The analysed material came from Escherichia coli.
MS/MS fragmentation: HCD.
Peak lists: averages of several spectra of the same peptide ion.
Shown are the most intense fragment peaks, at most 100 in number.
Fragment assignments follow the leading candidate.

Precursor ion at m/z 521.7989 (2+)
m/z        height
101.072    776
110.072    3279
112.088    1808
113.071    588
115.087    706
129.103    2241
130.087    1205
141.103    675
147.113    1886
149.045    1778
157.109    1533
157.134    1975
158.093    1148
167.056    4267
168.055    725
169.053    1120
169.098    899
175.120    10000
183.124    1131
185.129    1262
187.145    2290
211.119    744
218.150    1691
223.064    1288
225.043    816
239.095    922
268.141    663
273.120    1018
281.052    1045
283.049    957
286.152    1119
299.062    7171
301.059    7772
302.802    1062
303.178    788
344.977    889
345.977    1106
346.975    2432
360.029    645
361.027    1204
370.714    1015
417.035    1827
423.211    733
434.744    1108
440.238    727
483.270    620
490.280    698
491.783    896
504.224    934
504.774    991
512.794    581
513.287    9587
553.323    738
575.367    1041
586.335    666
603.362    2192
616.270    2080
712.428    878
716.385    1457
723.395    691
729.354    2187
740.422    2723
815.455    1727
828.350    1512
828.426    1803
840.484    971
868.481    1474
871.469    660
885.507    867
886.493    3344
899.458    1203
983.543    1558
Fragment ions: 101.072 -> Imm-Q, 110.072 -> Imm-H, 112.088 -> Imm-R-NH3, 157.109 -> y1-H2O, 158.093 -> y1-NH3, 175.120 -> y1, 211.119 -> b2-NH3, 286.152 -> y2-NH3, 303.178 -> y2, 370.714 -> b6++, 423.211 -> y3-NH3, 434.744 -> b7++, 440.238 -> y3, 490.280 -> b4, 512.794 -> p-H2O++, 513.287 -> p-NH3++, 553.323 -> y4, 575.367 -> a5, 586.335 -> b5-NH3, 603.362 -> b5, 712.428 -> a6, 716.385 -> y5, 723.395 -> b6-NH3, 740.422 -> b6, 815.455 -> y6, 840.484 -> a7, 868.481 -> b7, 886.493 -> y7
Candidates, best first:
1. RAVYLHQR, probability 0.99
Mods: none | Molecular formula: C46H75N17O11 | Theoretical neutral mass: 1041.5832 Da | Explained intensity: 43% | Bonds covered: 7 of 7 | Protein: Universal stress protein E (uspE, P0AAC0) | Position in protein: 23-30 | Order not shown by the fragments: none